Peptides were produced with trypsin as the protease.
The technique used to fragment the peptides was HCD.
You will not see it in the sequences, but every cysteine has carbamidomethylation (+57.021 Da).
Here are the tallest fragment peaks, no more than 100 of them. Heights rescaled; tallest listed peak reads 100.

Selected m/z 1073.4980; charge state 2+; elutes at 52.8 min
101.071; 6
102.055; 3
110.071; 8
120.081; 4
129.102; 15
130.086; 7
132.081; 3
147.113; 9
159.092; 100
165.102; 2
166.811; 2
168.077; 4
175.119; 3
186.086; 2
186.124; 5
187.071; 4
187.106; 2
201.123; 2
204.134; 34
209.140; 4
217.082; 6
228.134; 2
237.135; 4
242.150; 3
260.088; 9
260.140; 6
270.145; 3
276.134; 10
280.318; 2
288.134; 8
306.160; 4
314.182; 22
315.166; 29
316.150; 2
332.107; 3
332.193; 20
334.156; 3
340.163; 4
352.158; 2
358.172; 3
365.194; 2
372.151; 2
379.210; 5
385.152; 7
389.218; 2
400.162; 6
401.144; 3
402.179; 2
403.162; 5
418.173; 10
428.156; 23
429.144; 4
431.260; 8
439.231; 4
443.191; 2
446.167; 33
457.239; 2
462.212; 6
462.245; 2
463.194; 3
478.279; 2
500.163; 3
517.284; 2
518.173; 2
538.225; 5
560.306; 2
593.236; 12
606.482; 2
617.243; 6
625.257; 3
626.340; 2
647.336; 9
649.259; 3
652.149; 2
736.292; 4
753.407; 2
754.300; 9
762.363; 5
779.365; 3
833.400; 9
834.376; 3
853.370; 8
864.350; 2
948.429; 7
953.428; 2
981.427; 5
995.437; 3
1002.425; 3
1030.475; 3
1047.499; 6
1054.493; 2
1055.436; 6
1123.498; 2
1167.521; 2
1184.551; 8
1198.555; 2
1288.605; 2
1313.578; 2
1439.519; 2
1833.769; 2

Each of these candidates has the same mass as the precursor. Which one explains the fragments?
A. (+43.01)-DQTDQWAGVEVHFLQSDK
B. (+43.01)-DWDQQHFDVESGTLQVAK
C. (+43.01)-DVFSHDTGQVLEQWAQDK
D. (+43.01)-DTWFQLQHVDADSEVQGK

D

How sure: 99%
Annotation:
| m/z | ion |
|---|---|
| 101.07 | immonium Q |
| 102.06 | immonium E |
| 110.07 | immonium H |
| 120.08 | immonium F |
| 129.10 | y1-H2O |
| 130.09 | y1-NH3 |
| 147.11 | y1 |
| 159.09 | immonium W |
| 186.09 | internal QG |
| 186.12 | y2-H2O |
| 187.07 | internal DA |
| 187.11 | y2-NH3 |
| 204.13 | y2 |
| 209.14 | internal HV-CO |
| 217.08 | internal SE |
| 228.13 | internal VQ |
| 237.14 | internal HV |
| 242.15 | internal QL |
| 260.09 | b2 |
| 260.14 | internal TW-CO |
| 276.13 | internal FQ |
| 288.13 | internal TW |
| 306.16 | internal WF-CO |
| 314.18 | y3-H2O |
| 315.17 | y3-NH3 |
| 316.15 | internal SEV |
| 332.11 | internal DSE |
| 332.19 | y3 |
| 334.16 | internal WF |
| 352.16 | internal HVD |
| 365.19 | internal QHV |
| 379.21 | internal LQH |
| 389.22 | internal FQL |
| 418.17 | a3 |
| 428.16 | b3-H2O |
| 431.26 | y4 |
| 446.17 | b3 |
| 462.21 | internal WFQ |
| 478.28 | internal LQHV |
| 560.31 | y5 |
| 593.24 | b4 |
| 647.34 | y6 |
| 762.36 | y7 |
| 833.40 | y8 |
| 834.38 | b6 |
| 948.43 | y9 |
| 1030.48 | y10-NH3 |
| 1047.50 | y10 |
| 1167.52 | y11-NH3 |
| 1184.55 | y11 |
| 1198.56 | b9 |